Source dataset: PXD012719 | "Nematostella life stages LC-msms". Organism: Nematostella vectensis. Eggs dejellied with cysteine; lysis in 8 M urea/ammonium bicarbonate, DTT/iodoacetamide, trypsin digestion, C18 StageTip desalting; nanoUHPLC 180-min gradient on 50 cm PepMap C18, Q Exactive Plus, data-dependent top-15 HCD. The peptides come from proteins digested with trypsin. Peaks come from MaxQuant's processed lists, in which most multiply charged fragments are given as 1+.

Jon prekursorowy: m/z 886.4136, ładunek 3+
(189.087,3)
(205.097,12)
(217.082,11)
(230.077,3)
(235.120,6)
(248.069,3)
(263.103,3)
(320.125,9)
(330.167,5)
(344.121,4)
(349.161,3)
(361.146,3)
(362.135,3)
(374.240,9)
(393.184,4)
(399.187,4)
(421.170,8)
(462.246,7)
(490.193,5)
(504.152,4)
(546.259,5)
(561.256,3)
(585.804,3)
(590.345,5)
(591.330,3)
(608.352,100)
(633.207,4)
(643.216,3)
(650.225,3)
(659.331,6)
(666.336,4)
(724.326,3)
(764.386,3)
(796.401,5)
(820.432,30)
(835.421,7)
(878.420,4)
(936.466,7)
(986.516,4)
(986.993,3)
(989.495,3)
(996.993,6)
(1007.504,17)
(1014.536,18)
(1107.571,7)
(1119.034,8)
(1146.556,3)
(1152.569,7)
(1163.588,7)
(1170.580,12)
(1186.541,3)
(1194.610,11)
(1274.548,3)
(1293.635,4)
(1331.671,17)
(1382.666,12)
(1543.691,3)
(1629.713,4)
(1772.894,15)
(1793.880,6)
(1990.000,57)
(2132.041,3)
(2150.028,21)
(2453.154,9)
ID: GFDTSC[Carbamidomethyl]PVSDFIHSSSIPDPHNLK
P(correct): 99%
Modified residues: carbamidomethylation on C6
Formula: C116H173N31O39S
Calculated mass: 2656.2228 Da
Error: -1.4 ppm
Bonds covered: 12 of 23
Protein: Oxaloacetate tautomerase FAHD1, mitochondrial (NEMVEDRAFT_v1g197545, A7RIB8)
Order not shown by the fragments: G1-F2, P7-V8, S9-I12, S15-I17, P18-D19, P20-H21, N22-K24
Explained peaks: TS internal (189.087), b2 (205.097), DT internal (217.082), PH internal (235.120), SC[Carbamidomethyl] internal (248.069), FD internal (263.103), b3 (320.125), PHN internal (349.161), y3 (374.240), PVSD internal (399.187), b4 (421.170), PHNL internal (462.246), b5-H2O (490.193), PVSDF internal (546.259), y5-NH3 (591.330), y5 (608.352), b6-H2O (650.225), y12 2+ (666.336), y7 (820.432), y18-NH3 2+ (986.993), y10 (1107.571), y20 2+ (1119.034), y11 (1194.610), y12 (1331.671), y16 (1793.880), y18 (1990.000), y19-H2O (2132.041), y19 (2150.028), y22 (2453.154)